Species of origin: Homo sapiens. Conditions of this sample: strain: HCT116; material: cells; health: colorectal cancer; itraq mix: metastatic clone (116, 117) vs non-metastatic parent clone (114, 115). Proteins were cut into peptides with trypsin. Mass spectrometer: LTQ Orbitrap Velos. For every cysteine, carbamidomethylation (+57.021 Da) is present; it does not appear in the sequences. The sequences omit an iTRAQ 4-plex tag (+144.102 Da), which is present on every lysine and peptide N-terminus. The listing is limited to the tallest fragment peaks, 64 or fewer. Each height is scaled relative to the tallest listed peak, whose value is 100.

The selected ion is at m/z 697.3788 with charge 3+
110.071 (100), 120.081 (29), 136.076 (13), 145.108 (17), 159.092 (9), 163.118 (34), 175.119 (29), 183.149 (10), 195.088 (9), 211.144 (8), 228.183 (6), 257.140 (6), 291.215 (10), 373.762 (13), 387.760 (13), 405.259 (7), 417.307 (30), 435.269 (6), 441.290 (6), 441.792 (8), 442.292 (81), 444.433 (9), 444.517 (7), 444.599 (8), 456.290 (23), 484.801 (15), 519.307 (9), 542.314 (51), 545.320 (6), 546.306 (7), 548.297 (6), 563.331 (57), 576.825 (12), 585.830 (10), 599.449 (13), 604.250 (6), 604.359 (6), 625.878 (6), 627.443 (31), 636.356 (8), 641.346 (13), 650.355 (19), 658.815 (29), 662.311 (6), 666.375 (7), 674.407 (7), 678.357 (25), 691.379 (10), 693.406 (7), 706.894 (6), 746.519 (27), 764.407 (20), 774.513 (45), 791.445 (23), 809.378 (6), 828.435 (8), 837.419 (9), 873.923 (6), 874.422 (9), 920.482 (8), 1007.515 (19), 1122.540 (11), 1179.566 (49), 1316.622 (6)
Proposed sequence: KPLFHGDSEIDQLFR
Certainty: very strong
Also possible: none
PTMs: only the fixed ones
Elemental formula: C90[13C]6H148N24[15N]2O26
Calculated monoisotopic mass: 2089.1200 Da
Precursor mass error: -2.6 ppm
Intensity explained: 73%
Bond coverage: 12 of 14
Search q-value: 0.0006
Source protein: Cyclin-dependent kinase 1 (CDK1, P06493)
Organism: Homo sapiens
Precursor neutral mass: 2089.115 Da
Order not shown by the fragments: P2-L3, L13-F14
Peak identities: 110.071 (Imm-H), 120.081 (Imm-F), 145.108 (whole tag), 175.119 (y1+), 183.149 (int(PL-CO)), 195.088 (int(HG)), 211.144 (int(PL)), 387.760 (b4++), 417.307 (b1+), 435.269 (y3+), 456.290 (b5++), 484.801 (b6++), 542.314 (b7++), 545.320 (y4-H2O+), 546.306 (y4-NH3+), 563.331 (y4+), 576.825 (b8-H2O++), 585.830 (b8++), 599.449 (a3+), 627.443 (b3+), 641.346 (b9-H2O++), 650.355 (b9++), 658.815 (y11++), 678.357 (y5+), 691.379 (prec-H2O+++), 706.894 (b10++), 746.519 (a4+), 764.407 (b11++), 774.513 (b4+), 791.445 (y6+), 828.435 (b12++), 837.419 (y14++), 920.482 (y7+), 1007.515 (y8+), 1122.540 (y9+), 1179.566 (y10+), 1316.622 (y11+)